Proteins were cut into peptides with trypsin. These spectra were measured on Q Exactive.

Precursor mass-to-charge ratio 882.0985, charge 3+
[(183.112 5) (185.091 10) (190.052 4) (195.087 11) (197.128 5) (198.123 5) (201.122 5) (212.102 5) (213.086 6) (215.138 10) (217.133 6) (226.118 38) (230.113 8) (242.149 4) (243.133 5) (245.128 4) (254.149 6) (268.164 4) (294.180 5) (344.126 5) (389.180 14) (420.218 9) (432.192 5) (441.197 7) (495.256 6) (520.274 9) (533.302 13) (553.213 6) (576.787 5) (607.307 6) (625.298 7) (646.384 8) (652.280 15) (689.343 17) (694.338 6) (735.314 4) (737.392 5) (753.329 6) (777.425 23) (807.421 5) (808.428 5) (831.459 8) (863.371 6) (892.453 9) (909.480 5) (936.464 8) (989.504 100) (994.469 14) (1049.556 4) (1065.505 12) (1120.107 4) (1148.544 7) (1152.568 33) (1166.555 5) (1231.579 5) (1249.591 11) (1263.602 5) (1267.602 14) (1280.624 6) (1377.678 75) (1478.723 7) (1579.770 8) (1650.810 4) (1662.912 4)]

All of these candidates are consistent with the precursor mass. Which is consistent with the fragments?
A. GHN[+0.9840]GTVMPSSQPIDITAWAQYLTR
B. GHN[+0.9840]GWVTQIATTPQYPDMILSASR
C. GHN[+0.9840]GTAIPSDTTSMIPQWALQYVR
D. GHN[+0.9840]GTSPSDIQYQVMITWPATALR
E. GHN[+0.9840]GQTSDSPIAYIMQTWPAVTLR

Best fit: B
Ion matches (b and y): 1 for A, 24 for B, 1 for C, 2 for D and 2 for E.

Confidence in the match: 0.95
Marked peaks: 183.11 [internal VT-H2O]; 185.09 [internal PD-CO]; 195.09 [b2]; 198.12 [internal PQ-CO]; 201.12 [internal VT]; 212.10 [internal TQ-H2O]; 213.09 [internal PD]; 226.12 [internal PQ]; 230.11 [internal TQ]; 242.15 [internal QI]; 245.13 [internal MI]; 344.13 [internal PDM]; 389.18 [internal PQY]; 420.22 [y4]; 432.19 [b8-H2O^2+]; 441.20 [b8^2+]; 495.26 [y9^2+]; 533.30 [y5]; 553.21 [b5]; 576.79 [y10^2+]; 625.30 [b12-H2O^2+]; 646.38 [y6]; 652.28 [b6]; 689.34 [y12^2+]; 735.31 [b7-H2O]; 753.33 [b7]; 777.43 [y7]; 863.37 [b8-H2O]; 892.45 [y8]; 989.50 [y9]; 994.47 [b9]; 1065.51 [b10]; 1148.54 [b11-H2O]; 1152.57 [y10]; 1166.56 [b11]; 1249.59 [b12-H2O]; 1263.60 [y11-NH3]; 1267.60 [b12]; 1280.62 [y11]; 1377.68 [y12]; 1478.72 [y13]; 1579.77 [y14]; 1650.81 [y15]